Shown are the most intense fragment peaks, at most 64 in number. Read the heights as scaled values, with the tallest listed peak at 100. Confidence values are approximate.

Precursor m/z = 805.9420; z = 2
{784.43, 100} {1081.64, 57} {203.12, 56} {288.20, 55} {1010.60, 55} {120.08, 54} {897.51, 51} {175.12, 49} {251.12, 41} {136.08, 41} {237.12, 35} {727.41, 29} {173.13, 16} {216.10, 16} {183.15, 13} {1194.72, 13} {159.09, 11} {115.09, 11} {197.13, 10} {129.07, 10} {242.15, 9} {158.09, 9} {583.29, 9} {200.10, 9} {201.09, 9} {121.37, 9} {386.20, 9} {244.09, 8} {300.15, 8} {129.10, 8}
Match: SQNSLALLGPLNDIR
How sure: 0.90
Modified residues: none
Calculated monoisotopic mass: 1609.8788 Da
Share of listed intensity explained: 56%
Bond coverage: 9 of 14
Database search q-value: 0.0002
Order not fixed by the main ion series: S1-Q2, N3-S4, P10-D13
Fragment matches: 175.12: y(1); 288.20: y(2); 727.41: y(6); 784.43: y(7); 897.51: y(8); 1010.60: y(9); 1081.64: y(10); 1194.72: y(11); 216.10: b(2); 158.09: y(1)-NH3; 386.20: y(3)-NH3; 583.29: b(6)-H2O

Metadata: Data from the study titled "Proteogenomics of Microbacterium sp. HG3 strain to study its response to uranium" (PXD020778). Organism of origin: Microbacterium sp. Conditions of this sample: strain: HG3. Cleavage enzyme: trypsin. MS used: Q Exactive HF.